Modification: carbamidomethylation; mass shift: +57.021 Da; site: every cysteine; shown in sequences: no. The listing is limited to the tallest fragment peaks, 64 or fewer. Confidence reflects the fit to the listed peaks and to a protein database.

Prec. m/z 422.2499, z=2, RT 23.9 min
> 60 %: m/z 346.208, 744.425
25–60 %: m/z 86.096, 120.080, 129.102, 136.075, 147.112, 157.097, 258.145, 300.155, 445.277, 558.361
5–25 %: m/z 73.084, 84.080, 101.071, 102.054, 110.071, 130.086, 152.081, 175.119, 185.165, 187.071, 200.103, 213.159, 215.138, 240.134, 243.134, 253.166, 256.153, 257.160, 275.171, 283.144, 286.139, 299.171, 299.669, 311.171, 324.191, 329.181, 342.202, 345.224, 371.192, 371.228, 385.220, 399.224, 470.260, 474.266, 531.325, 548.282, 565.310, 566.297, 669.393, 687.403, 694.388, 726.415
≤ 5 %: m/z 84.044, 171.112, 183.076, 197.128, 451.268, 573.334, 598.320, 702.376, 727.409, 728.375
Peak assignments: 744.425 y7, 346.208 y3, 157.097 b2, 129.102 a2, 300.155 internal GEL, 445.277 y4, 558.361 y5, 86.096 imm L/I, 258.145 a3, 147.112 y1, 275.171 y2, 286.139 b3, 102.054 imm E, 399.224 b4, 687.403 y6, 84.080 imm K-NH3, 187.071 internal GE, 257.160 y2-H2O, 130.086 y1-NH3, 200.103 internal AQ, 243.134 internal EL, 371.228 a4, 213.159 internal LV, 342.202 internal ELV, 215.138 internal EL-CO, 299.171 internal VAQ, 669.393 y6-H2O, 101.071 imm Q, 726.415 y7-H2O, 185.165 internal LV-CO, 329.181 y3-NH3, 324.191 internal ELV-H2O, 84.044 imm E-H2O, 171.112 internal VA
Peptide: VGELVAQK - almost certain, 99%
Monoisotopic mass: 842.4862 Da; Cleavages seen: 7 of 7; Protein's organism: Prevotella intermedia; Neutral mass: 842.485 Da; Order not fixed by the main ion series: none

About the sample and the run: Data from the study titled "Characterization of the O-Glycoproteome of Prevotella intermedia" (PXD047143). Sampled organism(s): Prevotella intermedia ATCC 25611 = DSM 20706. Experimental condition: strain: ATCC 25611. Digestion: trypsin. The instrument in this experiment was Orbitrap Fusion Lumos.